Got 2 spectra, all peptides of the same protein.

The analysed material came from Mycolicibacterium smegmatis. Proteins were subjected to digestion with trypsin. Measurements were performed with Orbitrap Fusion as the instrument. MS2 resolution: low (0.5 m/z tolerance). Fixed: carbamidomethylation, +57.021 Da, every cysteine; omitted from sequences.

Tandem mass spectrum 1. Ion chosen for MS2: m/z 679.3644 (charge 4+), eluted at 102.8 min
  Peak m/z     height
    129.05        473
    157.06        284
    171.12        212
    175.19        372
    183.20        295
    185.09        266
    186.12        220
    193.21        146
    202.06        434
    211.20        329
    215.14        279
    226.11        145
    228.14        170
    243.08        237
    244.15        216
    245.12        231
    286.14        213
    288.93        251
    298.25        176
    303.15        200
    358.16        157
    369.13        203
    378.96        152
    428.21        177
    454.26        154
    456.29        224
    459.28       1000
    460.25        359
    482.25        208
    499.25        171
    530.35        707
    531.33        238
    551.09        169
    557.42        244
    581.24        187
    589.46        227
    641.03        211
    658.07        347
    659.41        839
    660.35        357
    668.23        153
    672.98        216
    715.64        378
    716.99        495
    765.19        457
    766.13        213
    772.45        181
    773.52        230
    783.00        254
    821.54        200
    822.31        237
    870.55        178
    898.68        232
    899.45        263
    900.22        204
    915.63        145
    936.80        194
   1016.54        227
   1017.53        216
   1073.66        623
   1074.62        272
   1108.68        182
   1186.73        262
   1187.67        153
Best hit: SNSPLVGTSTEIVDKLGPFIEAGVQR [very strong]
Annotation:
y1	175.19
b2-NH3	185.09
b2	202.06
y2	303.15
y4	459.28
y4 13C	460.25
b5-NH3	482.25
b5	499.25
y5	530.35
y5 13C	531.33
y12^2	658.07
y6	659.41
y6 13C	660.35
y13^2	715.64
y14^2 or b15^2	765.19
y7	772.45
y15^2 or b16^2	821.54
b18^2	898.68
y17^2	936.80
y9	1016.54
y10	1073.66
y10 13C	1074.62
y21^2	1108.68
y11	1186.73
y11 13C	1187.67

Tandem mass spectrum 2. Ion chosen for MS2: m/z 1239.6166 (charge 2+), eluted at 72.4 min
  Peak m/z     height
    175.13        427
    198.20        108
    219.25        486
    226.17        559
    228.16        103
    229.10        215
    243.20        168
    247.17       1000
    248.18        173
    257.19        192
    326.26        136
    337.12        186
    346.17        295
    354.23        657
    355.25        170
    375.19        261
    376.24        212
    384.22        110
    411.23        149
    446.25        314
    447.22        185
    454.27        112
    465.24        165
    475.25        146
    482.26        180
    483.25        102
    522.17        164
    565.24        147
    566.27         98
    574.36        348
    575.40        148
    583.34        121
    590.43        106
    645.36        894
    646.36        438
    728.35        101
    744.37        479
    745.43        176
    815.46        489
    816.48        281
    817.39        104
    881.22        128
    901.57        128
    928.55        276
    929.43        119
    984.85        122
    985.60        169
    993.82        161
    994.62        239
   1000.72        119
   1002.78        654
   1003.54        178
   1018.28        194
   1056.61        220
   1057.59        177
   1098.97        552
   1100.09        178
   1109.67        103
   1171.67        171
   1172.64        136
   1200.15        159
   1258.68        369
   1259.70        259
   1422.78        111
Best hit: VFVEPQQGATYSDQLAVAQAAER [very strong]
Annotation:
y1	175.13
a2	219.25
b2-H2O	229.10
b2	247.17
b3	346.17
y3	375.19
y4	446.25
b4	475.25
y5	574.36
y5 13C	575.40
y6	645.36
y6 13C	646.36
y7	744.37
y7 13C	745.43
y8	815.46
y8 13C	816.48
y9	928.55
y9 13C	929.43
y19^2	1002.78
y10	1056.61
b10	1057.59
y11	1171.67
y11 13C	1172.64
y12	1258.68
y12 13C	1259.70
b13	1422.78

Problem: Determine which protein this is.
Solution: Monooxygenase (MSMEG_0702, A0QQC1).

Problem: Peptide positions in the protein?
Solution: VFVEPQQGATYSDQLAVAQAAER (5-27), SNSPLVGTSTEIVDKLGPFIEAGVQR (259-284).

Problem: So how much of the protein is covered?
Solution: Of the 310 residues in the protein, the peptides cover 49, or 16%.